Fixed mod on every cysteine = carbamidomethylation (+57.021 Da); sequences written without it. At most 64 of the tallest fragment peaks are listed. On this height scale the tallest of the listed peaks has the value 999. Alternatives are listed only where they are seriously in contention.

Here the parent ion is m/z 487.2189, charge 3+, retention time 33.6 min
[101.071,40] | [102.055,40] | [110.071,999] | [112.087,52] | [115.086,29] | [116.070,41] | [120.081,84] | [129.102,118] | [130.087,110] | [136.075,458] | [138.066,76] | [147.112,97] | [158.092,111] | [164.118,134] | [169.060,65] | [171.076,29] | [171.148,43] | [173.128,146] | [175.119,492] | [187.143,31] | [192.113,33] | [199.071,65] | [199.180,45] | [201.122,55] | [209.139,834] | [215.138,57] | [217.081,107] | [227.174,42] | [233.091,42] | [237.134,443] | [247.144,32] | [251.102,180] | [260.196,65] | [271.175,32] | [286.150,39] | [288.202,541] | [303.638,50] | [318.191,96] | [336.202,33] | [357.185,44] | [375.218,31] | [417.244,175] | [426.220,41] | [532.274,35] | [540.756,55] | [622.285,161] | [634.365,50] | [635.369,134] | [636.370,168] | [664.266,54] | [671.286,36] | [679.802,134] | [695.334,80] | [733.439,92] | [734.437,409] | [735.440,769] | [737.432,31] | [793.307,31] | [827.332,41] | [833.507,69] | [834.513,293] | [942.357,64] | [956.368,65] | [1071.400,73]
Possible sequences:
1. TN[Deamidated]YNDRYDEIR (99%)
Formula: C61H90N18O24; Share of listed intensity explained: 29%; Bond coverage: 9 of 10; Source protein: Large ribosomal subunit protein eL8 (RPL7A, P62424); Precursor neutral mass: 1458.635 Da
Labelled peaks: y2 288.202, y1 175.119, imm Y 136.075, y3 417.244, y9^2 622.285, y10^2 679.802, y1-17 158.092, b2 217.081, y5 695.334, b2-18 199.071, y8^2 540.756, imm R-17 112.087, y6^2 426.220, imm E 102.055, y10-17^2 671.286, y4 532.274, y2-17 271.175

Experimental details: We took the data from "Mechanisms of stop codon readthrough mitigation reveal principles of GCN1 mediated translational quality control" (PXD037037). The study covers Caenorhabditis elegans and Homo sapiens. The protein sample was treated with trypsin for digestion. Run on Q Exactive HF, fragmented with HCD.